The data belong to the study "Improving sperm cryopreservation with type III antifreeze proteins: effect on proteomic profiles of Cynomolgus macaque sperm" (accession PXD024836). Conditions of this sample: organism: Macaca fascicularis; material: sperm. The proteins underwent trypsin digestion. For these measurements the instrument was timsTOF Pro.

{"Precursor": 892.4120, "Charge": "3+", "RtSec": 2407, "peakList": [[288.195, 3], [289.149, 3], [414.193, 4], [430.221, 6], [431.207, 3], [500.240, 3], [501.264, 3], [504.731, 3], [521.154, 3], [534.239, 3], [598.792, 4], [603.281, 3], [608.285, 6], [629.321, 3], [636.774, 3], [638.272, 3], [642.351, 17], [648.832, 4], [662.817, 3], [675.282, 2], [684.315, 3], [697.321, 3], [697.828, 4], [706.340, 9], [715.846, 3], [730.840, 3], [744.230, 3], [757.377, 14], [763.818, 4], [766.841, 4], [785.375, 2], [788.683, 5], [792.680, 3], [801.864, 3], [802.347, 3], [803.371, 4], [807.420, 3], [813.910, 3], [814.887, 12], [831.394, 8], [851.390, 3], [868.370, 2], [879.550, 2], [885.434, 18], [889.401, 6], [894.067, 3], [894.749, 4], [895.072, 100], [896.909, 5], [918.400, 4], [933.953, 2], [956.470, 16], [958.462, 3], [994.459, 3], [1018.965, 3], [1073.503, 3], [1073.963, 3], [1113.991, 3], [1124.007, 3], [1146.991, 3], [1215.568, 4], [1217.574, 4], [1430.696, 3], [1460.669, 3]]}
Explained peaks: 642.351 = y5+, 757.377 = y6+ +D, 885.434 = y7+ +Q, 956.470 = y8+ +A, 1215.568 = y10+ +C(cam)V, 608.285 = y10++, 430.221 = b5+, 918.400 = b10+, 1460.669 = b16+, 706.340 = y12-H2O++, 414.193 = int(VAQD)
Peptide matches:
#1 STGALGTTDNPSGSTIC(cam)VAQDPEQLR (prob. 60%)
#2 another sequence or form (prob. 40%)
Precursor neutral mass: 2674.214 Da